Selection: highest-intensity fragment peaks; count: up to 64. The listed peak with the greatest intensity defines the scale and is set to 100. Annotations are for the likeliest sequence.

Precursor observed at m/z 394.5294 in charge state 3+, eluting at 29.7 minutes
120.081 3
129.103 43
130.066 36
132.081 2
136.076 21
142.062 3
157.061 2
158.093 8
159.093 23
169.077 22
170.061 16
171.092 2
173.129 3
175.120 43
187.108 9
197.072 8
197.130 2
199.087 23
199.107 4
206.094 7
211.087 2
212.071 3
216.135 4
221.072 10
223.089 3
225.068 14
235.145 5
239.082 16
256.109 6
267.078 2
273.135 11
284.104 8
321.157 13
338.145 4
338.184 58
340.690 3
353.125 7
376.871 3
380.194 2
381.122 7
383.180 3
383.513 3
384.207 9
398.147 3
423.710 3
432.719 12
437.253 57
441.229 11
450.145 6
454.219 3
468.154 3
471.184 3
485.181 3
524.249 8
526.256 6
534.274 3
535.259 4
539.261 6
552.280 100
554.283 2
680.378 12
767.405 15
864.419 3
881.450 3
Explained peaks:
  175.12 y1
  338.18 y2
  437.25 y3
  552.28 y4
  680.38 y5
  340.69 y5²⁺
  767.41 y6
  384.21 y6²⁺
  881.45 y7
  441.23 y7²⁺
  534.27 y8²⁺
  158.09 y1-NH3
  321.16 y2-NH3
  535.26 y4-NH3
  864.42 y7-NH3
  432.72 y7-NH3²⁺
  284.10 b2-NH3
  398.15 b3-NH3
  485.18 b4-NH3
  273.14 a2
  216.14 int(SK)
  136.08 imm Y
  159.09 imm W
Top candidate: NWNSKDVYR - 0.99
PTMs: none | Backbone bonds with an ion: 8 of 8 | Protein match: Hyaluronidase-4 (HYAL4, Q2M3T9) | Location: 156-164 | Protein's organism: Homo sapiens

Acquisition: Organism: Homo sapiens. The digestion used trypsin. Fragmentation by HCD.